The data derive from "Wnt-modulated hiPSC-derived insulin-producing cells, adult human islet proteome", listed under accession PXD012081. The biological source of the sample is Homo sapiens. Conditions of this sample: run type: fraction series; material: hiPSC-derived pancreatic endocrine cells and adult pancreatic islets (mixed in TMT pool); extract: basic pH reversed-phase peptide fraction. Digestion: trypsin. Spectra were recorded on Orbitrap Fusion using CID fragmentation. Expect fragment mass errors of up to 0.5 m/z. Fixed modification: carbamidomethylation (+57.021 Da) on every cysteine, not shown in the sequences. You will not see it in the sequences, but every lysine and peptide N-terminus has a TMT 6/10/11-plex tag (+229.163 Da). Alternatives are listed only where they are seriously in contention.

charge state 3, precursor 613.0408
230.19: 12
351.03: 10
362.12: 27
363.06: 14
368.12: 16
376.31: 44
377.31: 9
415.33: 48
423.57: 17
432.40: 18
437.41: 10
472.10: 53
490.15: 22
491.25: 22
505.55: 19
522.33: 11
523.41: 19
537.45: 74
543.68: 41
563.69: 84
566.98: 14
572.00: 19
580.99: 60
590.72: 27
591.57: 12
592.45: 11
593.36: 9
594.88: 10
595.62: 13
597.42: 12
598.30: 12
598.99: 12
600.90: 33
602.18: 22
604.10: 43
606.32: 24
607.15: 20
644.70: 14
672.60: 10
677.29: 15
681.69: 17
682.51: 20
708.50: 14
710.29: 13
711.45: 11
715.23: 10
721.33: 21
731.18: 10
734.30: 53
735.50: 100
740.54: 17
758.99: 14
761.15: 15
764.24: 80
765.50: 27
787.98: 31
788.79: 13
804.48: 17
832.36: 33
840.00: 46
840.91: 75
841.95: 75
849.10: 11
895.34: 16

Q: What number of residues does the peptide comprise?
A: Its length is 10 residues.

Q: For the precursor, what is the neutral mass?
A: Subtract 1.00728 from the m/z and multiply the result by 3: 1836.101 Da.

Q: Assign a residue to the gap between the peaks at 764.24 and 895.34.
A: gap=131.10; residue=methionine (M); residue mass=131.04

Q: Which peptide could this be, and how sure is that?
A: LKELMSATEK (firm)

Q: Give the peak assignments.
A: {"376.31": "y1", "377.31": "y1 13C", "415.33": "b3^2", "472.10": "b4^2", "537.45": "b5^2", "580.99": "b6^2", "606.32": "y3", "677.29": "y4", "682.51": "b2-18", "764.24": "y5", "895.34": "y6"}

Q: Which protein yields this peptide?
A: Centrosomal protein of 131 kDa (CEP131, Q9UPN4), residues 680 to 689.

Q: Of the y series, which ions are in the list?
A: y1, y3, y4, y5 and y6.